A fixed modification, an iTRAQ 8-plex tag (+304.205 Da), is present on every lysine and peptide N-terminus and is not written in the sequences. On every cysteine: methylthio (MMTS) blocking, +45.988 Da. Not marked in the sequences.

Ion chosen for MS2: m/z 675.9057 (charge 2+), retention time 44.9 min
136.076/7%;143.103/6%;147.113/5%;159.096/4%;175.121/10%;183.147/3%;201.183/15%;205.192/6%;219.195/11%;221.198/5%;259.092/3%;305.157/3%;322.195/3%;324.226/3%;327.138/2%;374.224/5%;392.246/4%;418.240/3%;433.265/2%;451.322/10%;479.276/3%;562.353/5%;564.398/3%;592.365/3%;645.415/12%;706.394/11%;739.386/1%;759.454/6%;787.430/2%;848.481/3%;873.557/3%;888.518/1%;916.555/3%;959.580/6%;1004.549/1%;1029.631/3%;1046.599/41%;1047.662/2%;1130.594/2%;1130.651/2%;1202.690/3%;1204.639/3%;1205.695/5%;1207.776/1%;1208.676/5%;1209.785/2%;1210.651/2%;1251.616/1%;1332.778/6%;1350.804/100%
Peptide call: SSLNPILFR (near certain, 99%)
PTMs: only the fixed ones
Molecular formula: C55[13C]7H103N16[15N]O16
Monoisotopic mass: 1349.7974 Da
Measured neutral mass: 1349.797 Da
Fragment assignments:
136.076/7% ?;143.103/6% ?;147.113/5% ?;159.096/4% ?;175.121/10% y1;183.147/3% ?;201.183/15% ?;205.192/6% ?;219.195/11% ?;221.198/5% ?;259.092/3% ?;305.157/3% y2-NH3;322.195/3% y2;324.226/3% ?;327.138/2% ?;374.224/5% ?;392.246/4% b1;418.240/3% y3-NH3;433.265/2% ?;451.322/10% ?;479.276/3% b2;562.353/5% ?;564.398/3% ?;592.365/3% b3;645.415/12% y5;706.394/11% b4;739.386/1% ?;759.454/6% y6;787.430/2% ?;848.481/3% ?;873.557/3% ?;888.518/1% ?;916.555/3% b6;959.580/6% y8;1004.549/1% ?;1029.631/3% b7;1046.599/41% ?;1047.662/2% ?;1130.594/2% ?;1130.651/2% ?;1202.690/3% ?;1204.639/3% ?;1205.695/5% ?;1207.776/1% ?;1208.676/5% ?;1209.785/2% ?;1210.651/2% ?;1251.616/1% ?;1332.778/6% ?;1350.804/100% precursor

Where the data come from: Organism(s): Homo sapiens. Sample conditions: strain: Calu-3; material: cells. Protease for the digest: trypsin. The spectra were recorded on TripleTOF 5600.